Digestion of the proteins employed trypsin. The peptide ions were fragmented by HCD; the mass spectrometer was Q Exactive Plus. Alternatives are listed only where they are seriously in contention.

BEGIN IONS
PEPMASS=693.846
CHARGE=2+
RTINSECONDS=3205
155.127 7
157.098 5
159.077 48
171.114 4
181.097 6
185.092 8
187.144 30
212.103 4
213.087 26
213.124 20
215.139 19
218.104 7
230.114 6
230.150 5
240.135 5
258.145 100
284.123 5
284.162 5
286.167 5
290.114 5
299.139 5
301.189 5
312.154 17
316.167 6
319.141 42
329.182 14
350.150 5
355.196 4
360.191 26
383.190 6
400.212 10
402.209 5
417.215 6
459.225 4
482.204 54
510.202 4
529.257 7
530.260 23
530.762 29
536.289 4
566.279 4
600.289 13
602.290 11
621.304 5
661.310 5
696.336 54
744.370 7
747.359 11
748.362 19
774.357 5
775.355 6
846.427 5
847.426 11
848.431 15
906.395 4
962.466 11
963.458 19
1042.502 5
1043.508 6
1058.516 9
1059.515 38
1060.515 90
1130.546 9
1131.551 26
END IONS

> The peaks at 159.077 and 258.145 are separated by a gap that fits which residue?
Subtraction gives 99.068, which matches the residue mass of valine (V) (99.068).

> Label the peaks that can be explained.
155.127 y1 +K[Label:13C(6)15N(2)]
286.167 y2 +M
400.212 y3 +N
529.257 y4 +E
600.289 y5 +A
747.359 y6 +F
846.427 y7 +V
1058.516 y9 +PD
159.077 b2 +TG
258.145 b3 +V
329.182 b4 +A
383.190 y3-17
240.135 b3-18
230.150 a3
301.189 a4
284.123 int. APD
312.154 int. PDV
459.225 int. PDVF
530.260 int. PDVFA

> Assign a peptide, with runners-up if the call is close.
TGVAPDVFAENMK[Label:13C(6)15N(2)]
Estimated confidence: 0.99
Alternative assignments: none close

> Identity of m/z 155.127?
The signal at m/z 155.127 corresponds to y1, namely the last residue (K), charge 1+.

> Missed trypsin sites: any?
The peptide contains none.

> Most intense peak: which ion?
The identity of the m/z 258.145 peak is b3: the first 3 residues (TGV), charge 1+.